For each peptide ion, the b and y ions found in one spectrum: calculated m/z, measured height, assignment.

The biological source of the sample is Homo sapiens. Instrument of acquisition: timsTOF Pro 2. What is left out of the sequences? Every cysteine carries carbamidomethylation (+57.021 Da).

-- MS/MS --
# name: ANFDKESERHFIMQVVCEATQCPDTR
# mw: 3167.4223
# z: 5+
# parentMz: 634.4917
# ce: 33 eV
276.167|63.1 <y(2)>
388.671|86.9 <y(6)++>
391.194|59.2 <y(3)>
488.246|100.0 <y(4)>
576.278|60.8 <b(5)>
607.781|54.6 <b(10)++>
648.277|72.3 <y(5)>
668.785|67.7 <y(11)++>
681.315|36.2 <b(11)++>
737.857|56.9 <b(12)++>
776.336|82.3 <y(6)>
803.378|55.4 <b(13)++>
867.407|70.8 <b(14)++>
877.383|55.4 <y(7)>
916.941|90.0 <b(15)++>
948.420|40.8 <y(8)>
966.475|63.1 <b(16)++>
1046.474|36.9 <y(17)++>
1046.491|18.5 <b(17)++>
1077.463|36.9 <y(9)>
1077.496|23.1 <b(9)>
1146.530|91.6 <b(19)++>
1189.046|83.8 <y(19)++>
1237.494|56.2 <y(10)>
1261.084|41.5 <b(21)++>

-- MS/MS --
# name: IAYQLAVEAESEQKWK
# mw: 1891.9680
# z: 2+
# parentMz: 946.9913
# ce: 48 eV
333.192|97.0 <y(2)>
461.287|63.4 <y(3)>
476.250|58.4 <b(4)>
589.334|66.4 <b(5)>
589.346|49.5 <y(4)>
660.372|84.2 <b(6)>
718.388|75.2 <y(5)>
759.440|70.3 <b(7)>
805.420|56.4 <y(6)>
888.483|84.2 <b(8)>
934.463|67.3 <y(7)>
959.520|32.7 <b(9)>
1005.500|61.4 <y(8)>
1088.562|48.5 <b(10)>
1134.543|100.0 <y(9)>
1233.611|48.5 <y(10)>
1304.637|74.3 <b(12)>
1304.648|95.1 <y(11)>
1417.732|32.7 <y(12)>

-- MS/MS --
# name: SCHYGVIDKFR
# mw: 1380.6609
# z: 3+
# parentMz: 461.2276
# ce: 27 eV
322.187|70.6 <y(2)>
339.700|33.6 <y(5)++>
385.129|37.1 <b(3)>
389.235|75.5 <y(6)++>
450.282|62.9 <y(3)>
499.277|67.1 <y(8)++>
548.192|44.1 <b(4)>
565.309|85.3 <y(4)>
567.806|81.1 <y(9)++>
605.214|100.0 <b(5)>
647.822|65.7 <y(10)++>
678.393|52.4 <y(5)>
704.282|42.0 <b(6)>
777.462|44.8 <y(6)>
817.366|25.2 <b(7)>
834.483|37.8 <y(7)>
997.547|32.2 <y(8)>

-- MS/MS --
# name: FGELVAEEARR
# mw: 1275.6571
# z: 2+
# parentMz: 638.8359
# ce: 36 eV
334.140|85.6 <b(3)>
447.224|84.6 <b(4)>
531.300|66.4 <y(4)>
546.292|44.2 <b(5)>
617.329|44.2 <b(6)>
660.342|63.5 <y(5)>
731.379|86.5 <y(6)>
746.372|48.1 <b(7)>
830.448|100.0 <y(7)>
1102.553|53.9 <b(10)>
1129.596|65.4 <y(10)>

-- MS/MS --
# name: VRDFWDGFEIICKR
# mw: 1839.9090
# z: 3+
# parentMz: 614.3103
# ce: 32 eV
352.679|100.0 <b(5)++>
409.731|70.9 <y(6)++>
410.193|43.3 <b(6)++>
438.704|68.7 <b(7)++>
463.245|35.8 <y(3)>
511.776|54.5 <y(8)++>
518.272|26.1 <b(4)>
576.329|88.0 <y(4)>
576.759|69.4 <b(9)++>
689.413|91.1 <y(5)>
704.352|50.7 <b(5)>
793.377|47.8 <y(12)++>
818.455|79.8 <y(6)>
819.378|50.7 <b(6)>
876.400|21.6 <b(7)>
965.524|35.8 <y(7)>
1022.545|40.3 <y(8)>
1023.468|37.3 <b(8)>
1152.511|27.6 <b(9)>
1265.595|28.4 <b(10)>
1323.651|47.0 <y(10)>

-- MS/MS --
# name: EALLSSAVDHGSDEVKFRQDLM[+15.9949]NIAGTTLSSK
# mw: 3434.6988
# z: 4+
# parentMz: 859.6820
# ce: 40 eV
201.087|63.8 <b(2)>
314.171|100.0 <b(3)>
434.261|71.6 <y(4)>
496.275|46.5 <y(10)++>
514.287|40.2 <b(5)>
535.309|41.7 <y(5)>
601.319|87.4 <b(6)>
636.356|84.2 <y(6)>
693.378|39.4 <y(7)>
706.320|92.1 <b(14)++>
764.415|79.5 <y(8)>
877.499|66.2 <y(9)>
1013.044|59.9 <y(18)++>
1023.511|30.7 <b(10)>
1077.565|75.6 <y(19)++>
1080.532|29.9 <b(11)>
1207.105|49.6 <y(22)++>
1251.661|63.8 <y(12)>
1280.111|48.8 <b(23)++>
1336.653|71.6 <b(24)++>

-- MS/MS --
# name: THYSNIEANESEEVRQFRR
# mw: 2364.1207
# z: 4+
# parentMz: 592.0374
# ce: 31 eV
239.114|21.3 <b(2)>
358.672|29.8 <b(6)++>
402.177|23.3 <b(3)>
423.193|29.2 <b(7)++>
431.262|56.4 <y(6)++>
478.288|33.8 <y(3)>
489.209|44.3 <b(4)>
495.783|27.5 <y(7)++>
560.305|49.5 <y(8)++>
603.252|100.0 <b(5)>
603.821|36.1 <y(9)++>
668.342|53.1 <y(10)++>
716.336|89.2 <b(6)>
725.363|41.3 <y(11)++>
760.882|89.8 <y(12)++>
802.347|23.9 <b(14)++>
825.403|75.4 <y(13)++>
845.379|8.9 <b(7)>
881.945|36.1 <y(14)++>
916.416|13.4 <b(8)>
938.967|35.1 <y(15)++>
982.483|38.7 <y(16)++>
1030.459|43.9 <b(9)>
1159.501|7.2 <b(10)>

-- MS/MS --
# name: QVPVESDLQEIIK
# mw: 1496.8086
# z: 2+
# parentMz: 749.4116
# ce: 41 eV
630.382|100.0 <y(5)>
743.466|33.0 <y(6)>
858.493|51.0 <y(7)>
945.525|49.0 <y(8)>
1074.568|62.0 <y(9)>
1173.636|77.0 <y(10)>
1270.689|99.0 <y(11)>

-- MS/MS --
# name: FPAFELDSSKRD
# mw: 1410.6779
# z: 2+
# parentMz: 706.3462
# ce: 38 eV
245.128|6.2 <b(2)>
316.166|49.3 <b(3)>
463.234|24.3 <b(4)>
592.277|30.6 <b(5)>
592.305|35.4 <y(5)>
707.332|100.0 <y(6)>
820.416|68.8 <y(7)>
949.458|23.6 <y(8)>
994.452|34.7 <b(9)>
1096.527|31.9 <y(9)>
1167.564|41.7 <y(10)>
1264.617|16.7 <y(11)>

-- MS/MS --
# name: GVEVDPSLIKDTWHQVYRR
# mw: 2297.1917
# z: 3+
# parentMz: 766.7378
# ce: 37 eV
286.140|54.2 <b(3)>
385.208|78.7 <b(4)>
494.283|37.8 <y(3)>
500.235|36.7 <b(5)>
573.302|50.0 <y(8)++>
630.815|53.7 <y(9)++>
751.405|43.6 <y(11)++>
851.463|34.0 <y(13)++>
853.431|38.3 <b(15)++>
899.989|100.0 <y(14)++>
957.503|74.5 <y(15)++>
1007.037|43.6 <y(16)++>
1062.547|19.7 <b(18)++>
1071.558|48.9 <y(17)++>
1145.596|21.3 <y(8)>
1260.623|23.9 <y(9)>

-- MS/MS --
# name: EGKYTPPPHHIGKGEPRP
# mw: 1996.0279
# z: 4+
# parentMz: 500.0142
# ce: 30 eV
272.172|59.0 <y(2)>
315.166|55.8 <b(3)>
369.224|69.7 <y(3)>
387.195|100.0 <b(7)++>
478.230|48.4 <b(4)>
495.778|72.9 <y(9)++>
498.267|34.4 <y(4)>
555.289|91.0 <y(5)>
564.307|63.1 <y(10)++>
579.277|72.9 <b(5)>
612.833|63.1 <y(11)++>
661.360|72.1 <y(12)++>
676.330|28.7 <b(6)>
683.383|45.9 <y(6)>
709.886|76.2 <y(13)++>
740.405|62.3 <y(7)>
760.410|54.9 <y(14)++>
853.489|41.8 <y(8)>
870.436|41.8 <b(8)>
941.490|48.4 <b(17)++>
990.548|32.0 <y(9)>

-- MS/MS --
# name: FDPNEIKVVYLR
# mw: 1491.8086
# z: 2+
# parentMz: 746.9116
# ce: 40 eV
474.198|54.7 <b(4)>
550.335|38.7 <y(4)>
603.241|61.3 <b(5)>
649.403|100.0 <y(5)>
716.325|41.3 <b(6)>
777.498|98.0 <y(6)>
890.582|95.3 <y(7)>
943.488|57.3 <b(8)>
1019.625|46.0 <y(8)>
1042.557|28.0 <b(9)>
1133.668|28.0 <y(9)>
1230.720|27.3 <y(10)>
1318.704|52.7 <b(11)>

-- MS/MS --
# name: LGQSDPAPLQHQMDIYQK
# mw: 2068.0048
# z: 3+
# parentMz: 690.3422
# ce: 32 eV
275.171|5.0 <y(2)>
299.171|6.4 <b(3)>
386.203|7.4 <b(4)>
438.235|11.9 <y(3)>
501.230|42.8 <b(5)>
531.755|15.8 <y(8)++>
551.319|7.4 <y(4)>
572.791|5.9 <b(11)++>
595.785|6.7 <y(9)++>
598.283|6.6 <b(6)>
636.820|8.7 <b(12)++>
652.327|5.7 <y(10)++>
666.346|4.6 <y(5)>
669.320|9.5 <b(7)>
700.853|65.4 <y(11)++>
702.340|8.3 <b(13)++>
736.372|13.6 <y(12)++>
759.854|3.5 <b(14)++>
766.373|4.5 <b(8)>
784.898|100.0 <y(13)++>
797.386|11.5 <y(6)>
816.396|3.5 <b(15)++>
842.412|27.0 <y(14)++>
879.457|6.8 <b(9)>
885.928|57.7 <y(15)++>
897.928|2.7 <b(16)++>
925.445|6.5 <y(7)>
949.957|11.8 <y(16)++>
961.957|7.7 <b(17)++>
978.468|23.4 <y(17)++>
1007.516|1.9 <b(10)>
1062.504|7.5 <y(8)>
1190.562|6.0 <y(9)>
1272.633|1.7 <b(12)>
1303.646|1.6 <y(10)>
1400.699|5.7 <y(11)>
1471.736|1.6 <y(12)>
1518.701|2.0 <b(14)>
1568.789|1.6 <y(13)>

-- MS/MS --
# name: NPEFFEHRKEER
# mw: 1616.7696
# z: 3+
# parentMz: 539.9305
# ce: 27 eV
341.146|54.6 <b(3)>
359.204|75.9 <y(5)++>
427.733|99.3 <y(6)++>
488.214|46.8 <b(4)>
492.254|85.8 <y(7)++>
529.246|87.3 <b(8)++>
565.789|92.2 <y(8)++>
635.282|58.2 <b(5)>
639.323|100.0 <y(9)++>
657.815|90.8 <b(10)++>
703.844|24.1 <y(10)++>
722.336|77.3 <b(11)++>
752.371|90.1 <y(11)++>
764.325|53.2 <b(6)>
854.459|6.4 <y(6)>